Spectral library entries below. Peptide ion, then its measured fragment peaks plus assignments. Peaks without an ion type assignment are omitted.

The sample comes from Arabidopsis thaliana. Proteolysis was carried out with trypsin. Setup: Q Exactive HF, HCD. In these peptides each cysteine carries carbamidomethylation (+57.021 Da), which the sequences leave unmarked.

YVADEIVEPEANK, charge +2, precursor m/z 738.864
235.144:100 <a2>
558.289:52 <y5>
136.076:52 <immonium Y>
263.139:51 <b2>
1214.586:39 <y11>
786.404:32 <y7>
187.071:25 <internal AD>
687.330:24 <y6>
143.118:20 <internal VA-CO>
899.486:18 <y8>
129.102:17 <y1-H2O>
316.112:15 <internal ADE>
159.076:14 <internal AD-CO>
669.320:12 <y6-H2O>
1143.537:11 <y10>
332.193:10 <y3>
147.112:6 <y1>
261.157:6 <y2>
1028.531:5 <y9>
578.246:5 <b5>
334.177:5 <b3>
449.201:5 <b4>
171.113:4 <internal VA>
429.197:4 <internal ADEI>
227.101:4 <internal EP>
102.055:4 <immonium E>
229.118:4 <internal VE>
298.140:3 <internal PEA>
Confidence: firm, 99%